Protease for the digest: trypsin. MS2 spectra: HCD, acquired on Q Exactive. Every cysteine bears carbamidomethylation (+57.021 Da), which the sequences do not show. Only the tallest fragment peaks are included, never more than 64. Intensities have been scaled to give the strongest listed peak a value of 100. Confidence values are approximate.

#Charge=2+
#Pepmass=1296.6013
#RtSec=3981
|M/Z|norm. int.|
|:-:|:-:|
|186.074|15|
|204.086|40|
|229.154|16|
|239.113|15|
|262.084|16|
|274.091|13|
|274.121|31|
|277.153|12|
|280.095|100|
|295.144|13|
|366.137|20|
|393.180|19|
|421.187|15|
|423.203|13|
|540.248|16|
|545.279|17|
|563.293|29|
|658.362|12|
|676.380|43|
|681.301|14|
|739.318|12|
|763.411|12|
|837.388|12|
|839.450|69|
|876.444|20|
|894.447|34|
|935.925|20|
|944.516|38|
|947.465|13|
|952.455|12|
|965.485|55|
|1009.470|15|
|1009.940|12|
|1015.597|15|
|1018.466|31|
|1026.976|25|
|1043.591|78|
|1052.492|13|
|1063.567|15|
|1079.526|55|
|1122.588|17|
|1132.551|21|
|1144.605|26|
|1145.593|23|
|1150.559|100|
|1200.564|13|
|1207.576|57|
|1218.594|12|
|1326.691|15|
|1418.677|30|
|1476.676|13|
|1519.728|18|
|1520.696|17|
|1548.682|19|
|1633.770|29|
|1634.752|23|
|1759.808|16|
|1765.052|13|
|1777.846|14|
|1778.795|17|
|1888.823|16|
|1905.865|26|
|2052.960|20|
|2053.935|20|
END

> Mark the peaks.
1150.559 -> b12; 280.095 -> y2; 1207.576 -> b13; 1079.526 -> b11; 965.485 -> b10; 676.380 -> b7; 894.447 -> b9; 274.121 -> internal-IC; 1018.466 -> b21-NH3 2+; 1418.677 -> b15; 1633.770 -> b17; 563.293 -> b6; 1905.865 -> b20; 1026.976 -> b21 2+; 1132.551 -> b12-H2O; 876.444 -> b9-H2O; 2052.960 -> b21; 393.180 -> b4; 1519.728 -> b16; 545.279 -> b6-H2O; 262.084 -> y2-H2O; 540.248 -> y4; 1759.808 -> b19-H2O; 421.187 -> internal-FIC; 239.113 -> b2; 1777.846 -> b19; 947.465 -> b10-H2O; 295.144 -> internal-FF; 423.203 -> internal-QFF; 658.362 -> b7-H2O; 763.411 -> b8; 837.388 -> b18-NH3 2+

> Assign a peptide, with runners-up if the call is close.
HTGPGILSMANAGPNTNGSQFFICT
P(correct): 99%

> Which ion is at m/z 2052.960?
Assignment for m/z 2052.960: b21, i.e. the first 21 residues (HTGPGILSMANAGPNTNGSQF), charge 1+.

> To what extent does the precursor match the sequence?
By calculation the m/z is 1296.6021, which means an error of -0.6 ppm.

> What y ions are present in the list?
y2 and y4.

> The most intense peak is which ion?
The ion at m/z 1150.559 is b12, corresponding to the first 12 residues (HTGPGILSMANA), charge 1+.